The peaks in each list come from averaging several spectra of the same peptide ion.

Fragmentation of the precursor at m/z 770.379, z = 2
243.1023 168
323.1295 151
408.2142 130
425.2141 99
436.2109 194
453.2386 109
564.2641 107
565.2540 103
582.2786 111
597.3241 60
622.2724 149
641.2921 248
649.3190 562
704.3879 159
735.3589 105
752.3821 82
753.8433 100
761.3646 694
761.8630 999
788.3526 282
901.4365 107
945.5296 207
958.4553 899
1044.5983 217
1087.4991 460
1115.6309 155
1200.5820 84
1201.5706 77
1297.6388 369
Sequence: QNPLEGLFSEMFK
Certainty: 99%
Mods: none
Chemical formula: C70H106N16O21S
Calculated mass: 1538.7439 Da
Share of listed intensity explained: 86%
Order not shown by the fragments: Q1-N2, S9-E10, M11-K13
Ions assigned: 243.1023 b2, 323.1295 b3-NH3, 425.2141 y3, 436.2109 b4-NH3, 453.2386 b4, 564.2641 b5-H2O, 565.2540 b5-NH3, 582.2786 b5, 622.2724 b6-NH3, 641.2921 y5, 649.3190 y11++, 735.3589 b7-NH3, 752.3821 b7, 761.3646 p-H2O++, 761.8630 p-NH3++, 788.3526 y6, 901.4365 y7, 958.4553 y8, 1087.4991 y9, 1200.5820 y10, 1201.5706 y10 iso1, 1297.6388 y11

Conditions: The analysed material came from Zea mays. Fragmentation type: CID.